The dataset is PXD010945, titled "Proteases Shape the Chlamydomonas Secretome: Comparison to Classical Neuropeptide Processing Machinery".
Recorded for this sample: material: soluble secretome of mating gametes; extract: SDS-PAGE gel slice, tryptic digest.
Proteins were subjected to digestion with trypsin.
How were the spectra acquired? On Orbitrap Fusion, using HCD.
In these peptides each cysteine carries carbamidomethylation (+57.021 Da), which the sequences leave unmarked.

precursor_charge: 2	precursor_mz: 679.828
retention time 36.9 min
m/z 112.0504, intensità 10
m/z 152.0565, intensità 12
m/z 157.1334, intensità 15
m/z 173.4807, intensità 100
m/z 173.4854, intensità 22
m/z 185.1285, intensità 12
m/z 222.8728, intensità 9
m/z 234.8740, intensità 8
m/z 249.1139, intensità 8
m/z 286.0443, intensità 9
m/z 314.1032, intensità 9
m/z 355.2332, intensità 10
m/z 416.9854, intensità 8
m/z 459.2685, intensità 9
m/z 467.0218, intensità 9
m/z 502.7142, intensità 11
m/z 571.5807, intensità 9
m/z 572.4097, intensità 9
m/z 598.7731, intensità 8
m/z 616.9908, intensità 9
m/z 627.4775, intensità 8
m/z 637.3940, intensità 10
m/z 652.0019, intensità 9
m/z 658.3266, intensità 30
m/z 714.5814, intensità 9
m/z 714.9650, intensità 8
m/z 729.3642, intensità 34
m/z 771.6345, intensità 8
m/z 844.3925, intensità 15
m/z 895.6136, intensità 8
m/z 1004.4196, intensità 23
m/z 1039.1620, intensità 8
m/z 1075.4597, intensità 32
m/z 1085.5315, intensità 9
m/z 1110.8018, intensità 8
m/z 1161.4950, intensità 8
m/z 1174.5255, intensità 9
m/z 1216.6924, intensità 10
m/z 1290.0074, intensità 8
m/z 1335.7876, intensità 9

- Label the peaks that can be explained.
  a2 = 157.13, b2 = 185.13, b4 = 355.23, y9^2 = 502.71, y6 = 658.33, y7 = 729.36, y8 = 844.39, y9 = 1004.42, y10 = 1075.46, y11 = 1174.53

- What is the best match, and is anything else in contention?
  ALVACDAPNNASR
Assignment confidence: 99%

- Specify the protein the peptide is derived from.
  RRM domain-containing protein (CHLRE_09g395436v5, A0A2K3DEI3), residues 118 to 130.

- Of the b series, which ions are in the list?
  b2 and b4.

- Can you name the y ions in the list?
  y6, y7, y8, y9, y10 and y11.